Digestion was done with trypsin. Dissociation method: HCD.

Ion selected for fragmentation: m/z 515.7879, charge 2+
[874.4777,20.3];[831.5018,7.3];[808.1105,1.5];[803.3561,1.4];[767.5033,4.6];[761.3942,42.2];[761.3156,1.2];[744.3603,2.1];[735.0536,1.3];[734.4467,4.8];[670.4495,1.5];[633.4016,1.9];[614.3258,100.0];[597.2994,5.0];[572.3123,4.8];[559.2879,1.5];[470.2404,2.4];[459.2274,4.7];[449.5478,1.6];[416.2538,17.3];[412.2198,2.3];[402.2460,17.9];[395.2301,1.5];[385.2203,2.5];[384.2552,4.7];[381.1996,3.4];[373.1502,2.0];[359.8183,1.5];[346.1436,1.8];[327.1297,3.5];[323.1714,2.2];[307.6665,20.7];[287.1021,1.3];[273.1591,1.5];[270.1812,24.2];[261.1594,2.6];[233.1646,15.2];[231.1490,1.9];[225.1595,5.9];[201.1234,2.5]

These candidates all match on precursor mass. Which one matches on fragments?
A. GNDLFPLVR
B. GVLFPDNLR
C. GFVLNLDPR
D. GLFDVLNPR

B, that is, GVLFPDNLR. Matches (b and y ions) = 1 for A, 7 for B, 2 for C and 0 for D.

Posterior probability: 99%
What each peak is: 402.25: y3, 614.33: y5, 307.67: y5++, 761.39: y6, 381.20: y6++, 874.48: y7, 270.18: b3, 385.22: y3-NH3, 597.30: y5-NH3, 744.36: y6-NH3, 233.16: int(LF-CO), 261.16: int(LF), 327.13: int(PDN)